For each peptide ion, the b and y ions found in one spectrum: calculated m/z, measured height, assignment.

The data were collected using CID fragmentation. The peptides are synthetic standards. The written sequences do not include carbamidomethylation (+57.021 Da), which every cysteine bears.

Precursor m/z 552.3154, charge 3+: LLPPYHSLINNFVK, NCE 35
	227.175	73 = b2
	254.150	1 = y4++
	324.228	1 = b3
	367.713	1 = y6++
	393.250	1 = y3
	404.721	2 = b7++
	421.281	1 = b4
	424.255	1 = y7++
	461.263	3 = b8++
	467.771	1 = y8++
	507.293	1 = y4
	517.805	1 = b9++
	536.301	1 = y9++
	584.344	1 = b5
	617.833	1 = y10++
	621.336	2 = y5
	631.848	1 = b11++
	666.359	12 = y11++
	705.382	5 = b12++
	714.885	999 = y12++
	734.420	1 = y6
	771.427	4 = y13++
	808.435	1 = b7
	847.504	1 = y7
	934.536	1 = y8
	1071.595	1 = y9

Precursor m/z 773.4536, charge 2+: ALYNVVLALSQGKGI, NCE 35
	317.218	42 = y3
	348.192	45 = b3
	374.240	122 = y4
	387.229	6 = y8++
	462.235	23 = b4
	493.306	2 = y10++
	502.298	89 = y5
	561.303	227 = b5
	589.330	799 = y6
	660.372	307 = b6
	679.396	185 = b13++
	681.393	105 = y13++
	702.414	323 = y7
	707.906	685 = b14++
	773.452	231 = y8
	773.456	231 = b7
	844.493	488 = b8
	886.536	302 = y9
	957.577	999 = b9
	985.604	352 = y10
	1044.609	181 = b10
	1084.672	47 = y11
	1172.667	104 = b11
	1198.715	52 = y12
	1229.689	109 = b12
	1357.784	192 = b13
	1361.779	20 = y13
	1414.805	108 = b14

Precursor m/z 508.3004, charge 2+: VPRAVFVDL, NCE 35
	197.128	4 = b2
	247.129	587 = y2
	335.705	29 = b6++
	346.197	70 = y3
	353.230	20 = b3
	385.240	87 = b7++
	410.240	1 = y7++
	424.267	21 = b4
	442.753	999 = b8++
	458.766	65 = y8++
	493.266	112 = y4
	523.335	215 = b5
	592.334	6 = y5
	663.371	10 = y6
	670.404	280 = b6
	769.472	919 = b7
	819.472	13 = y7
	884.499	211 = b8
	916.525	16 = y8

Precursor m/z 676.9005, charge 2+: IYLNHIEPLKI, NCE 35
	260.197	185 = y2
	277.155	126 = b2
	300.192	13 = y5++
	321.174	5 = b5++
	373.281	26 = y3
	390.239	40 = b3
	425.263	45 = y7++
	442.237	16 = b7++
	470.334	601 = y4
	482.285	44 = y8++
	490.764	53 = b8++
	504.282	34 = b4
	538.827	257 = y9++
	547.306	62 = b9++
	599.376	208 = y5
	611.353	846 = b10++
	620.358	474 = y10++
	641.341	217 = b5
	712.460	126 = y6
	754.425	291 = b6
	849.519	126 = y7
	883.467	999 = b7
	963.562	188 = y8
	980.520	70 = b8
	1076.646	272 = y9
	1093.604	831 = b9
	1221.699	30 = b10
	1239.710	27 = y10

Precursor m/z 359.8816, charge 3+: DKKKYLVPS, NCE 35
	106.050	8 = y1
	203.103	136 = y2
	244.129	8 = b2
	250.663	17 = b4++
	302.171	8 = y3
	332.195	34 = b5++
	353.710	50 = y6++
	372.224	13 = b3
	388.737	18 = b6++
	415.255	5 = y4
	417.758	6 = y7++
	438.271	999 = b7++
	481.805	11 = y8++
	486.797	95 = b8++
	500.319	9 = b4
	578.318	1 = y5
	663.382	2 = b5
	706.413	1 = y6
	776.466	1 = b6
	875.535	1 = b7

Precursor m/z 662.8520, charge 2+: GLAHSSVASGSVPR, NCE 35
	242.150	11 = b3
	272.172	118 = y2
	337.185	8 = y7++
	362.193	19 = b8++
	371.240	32 = y3
	379.209	201 = b4
	386.719	5 = y8++
	430.235	7 = y9++
	434.220	10 = b10++
	458.272	26 = y4
	466.241	262 = b5
	515.294	148 = y5
	527.270	14 = b12++
	542.281	736 = y11++
	553.273	140 = b6
	577.799	407 = y12++
	602.326	225 = y6
	634.341	200 = y13++
	652.341	188 = b7
	673.363	542 = y7
	723.378	128 = b8
	772.431	335 = y8
	810.410	78 = b9
	859.463	706 = y9
	867.432	11 = b10
	946.495	999 = y10
	954.464	30 = b11
	1053.532	130 = b12
	1083.554	82 = y11
	1150.585	14 = b13
	1154.591	25 = y12

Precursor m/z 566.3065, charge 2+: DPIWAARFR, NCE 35
	175.119	2 = y1
	213.087	1 = b2
	275.166	1 = y4++
	310.685	1 = y5++
	322.187	4 = y2
	326.171	3 = b3
	403.725	8 = y6++
	405.716	1 = b7++
	460.267	10 = y7++
	478.288	2 = y3
	479.251	1 = b8++
	508.793	999 = y8++
	512.250	4 = b4
	549.326	6 = y4
	583.287	2 = b5
	620.363	5 = y5
	654.325	1 = b6
	806.442	7 = y6
	810.426	3 = b7
	919.526	1 = y7
	957.494	6 = b8

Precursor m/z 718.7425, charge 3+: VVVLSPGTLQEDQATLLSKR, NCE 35
	252.169	1 = y4++
	298.213	65 = b3
	303.214	1 = y2
	359.235	1 = y6++
	390.246	3 = y3
	411.297	47 = b4
	458.782	2 = y8++
	498.329	78 = b5
	503.330	1 = y4
	516.296	1 = y9++
	580.817	3 = y10++
	595.381	4 = b6
	616.414	1 = y5
	644.846	8 = y11++
	652.403	2 = b7
	701.388	17 = y12++
	751.912	18 = y13++
	753.451	6 = b8
	780.423	39 = y14++
	788.499	1 = y7
	828.949	999 = y15++
	866.535	2 = b9
	872.465	879 = y16++
	916.557	4 = y8
	990.554	1 = b19++
	994.593	1 = b10
	1031.584	1 = y9
	1123.636	1 = b11
	1160.627	1 = y10
	1238.663	1 = b12
	1288.686	1 = y11
	1437.758	1 = b14

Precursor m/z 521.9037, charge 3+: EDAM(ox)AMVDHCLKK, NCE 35
	147.113	4 = y1
	245.077	28 = b2
	274.665	22 = y4++
	275.208	21 = y2
	316.114	15 = b3
	343.194	101 = y5++
	388.292	6 = y3
	400.708	131 = y6++
	450.242	392 = y7++
	534.186	5 = b5
	548.323	24 = y4
	551.281	46 = y9++
	588.710	7 = b10++
	624.799	999 = y10++
	645.252	10 = b11++
	660.317	502 = y11++
	665.227	11 = b6
	685.381	57 = y5
	709.299	99 = b12++
	717.831	52 = y12++
	764.295	4 = b7
	800.408	36 = y6
	879.322	9 = b8
	899.477	5 = y7
	1030.517	1 = y8
	1176.412	1 = b10
	1289.496	1 = b11

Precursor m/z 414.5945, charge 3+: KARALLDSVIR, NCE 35
	144.605	2 = y2++
	175.119	114 = y1
	200.139	15 = b2
	214.142	6 = b4++
	237.655	34 = y4++
	270.684	105 = b5++
	288.203	338 = y2
	295.169	54 = y5++
	327.227	277 = b6++
	351.711	26 = y6++
	356.240	22 = b3
	384.740	356 = b7++
	387.271	314 = y3
	408.253	224 = y7++
	427.278	75 = b4
	428.256	83 = b8++
	443.771	44 = y8++
	474.303	524 = y4
	477.790	92 = b9++
	521.822	95 = y9++
	534.332	67 = b10++
	540.362	61 = b5
	557.341	999 = y10++
	589.330	574 = y5
	653.446	47 = b6
	702.414	51 = y6
	768.473	10 = b7
	815.499	4 = y7
	855.505	1 = b8
	886.536	2 = y8
	954.573	3 = b9

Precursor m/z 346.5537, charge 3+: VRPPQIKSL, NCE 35
	132.102	20 = y1
	174.118	1 = y3++
	219.134	31 = y2
	225.645	47 = b4++
	230.660	38 = y4++
	256.177	402 = b2
	289.674	914 = b5++
	347.229	1 = y3
	353.230	90 = b3
	391.742	525 = y7++
	410.264	20 = b7++
	450.282	5 = b4
	453.780	81 = b8++
	460.313	999 = y4
	469.793	687 = y8++
	578.341	90 = b5
	588.372	48 = y5
	685.424	1 = y6
	691.425	9 = b6
	819.520	1 = b7